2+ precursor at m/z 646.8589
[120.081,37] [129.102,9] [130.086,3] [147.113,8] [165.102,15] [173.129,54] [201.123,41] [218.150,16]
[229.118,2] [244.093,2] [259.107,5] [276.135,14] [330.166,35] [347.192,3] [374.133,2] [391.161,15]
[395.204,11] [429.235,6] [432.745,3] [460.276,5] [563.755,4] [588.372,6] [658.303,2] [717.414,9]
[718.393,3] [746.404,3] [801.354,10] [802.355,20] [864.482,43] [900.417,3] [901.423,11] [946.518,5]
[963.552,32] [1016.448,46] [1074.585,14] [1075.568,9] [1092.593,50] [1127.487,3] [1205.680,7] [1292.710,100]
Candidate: SLEVFEKLEAK - secure, 99%
Modified residues: none
Monoisotopic mass: 1291.7024 Da
Matched intensity: 75%
Backbone bonds with an ion: 10 of 10
Protein match: Cell division protein ZapB (zapB, P0AF38)
Protein positions: 4-14
Protein's organism: Escherichia coli
Precursor neutral mass: 1291.703 Da
Residues the ladder does not order: none
Fragment ions:
120.081,imm F
129.102,y1-H2O
130.086,y1-NH3
147.113,y1
173.129,a2
201.123,b2
218.150,y2
229.118,int(EV)
330.166,b3
347.192,y3
429.235,b4
432.745,y7++
460.276,y4
588.372,y5
717.414,y6
864.482,y7
946.518,b8
963.552,y8
1074.585,y9-H2O
1075.568,b9
1092.593,y9
1205.680,y10
1292.710,prec

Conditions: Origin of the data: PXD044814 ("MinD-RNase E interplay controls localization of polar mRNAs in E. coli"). The sample derives from Escherichia coli. Sample conditions: strain: chi1488 (minicell-producing); material: minicells (cell poles); extract: anti-GFP pull-down of MS2-GFP-bound RNA, on-bead tryptic digest. Proteins were cut into peptides with trypsin. Acquisition was done on Q Exactive Plus. Fragment peaks have been charge-reduced to 1+ wherever their charge could be determined.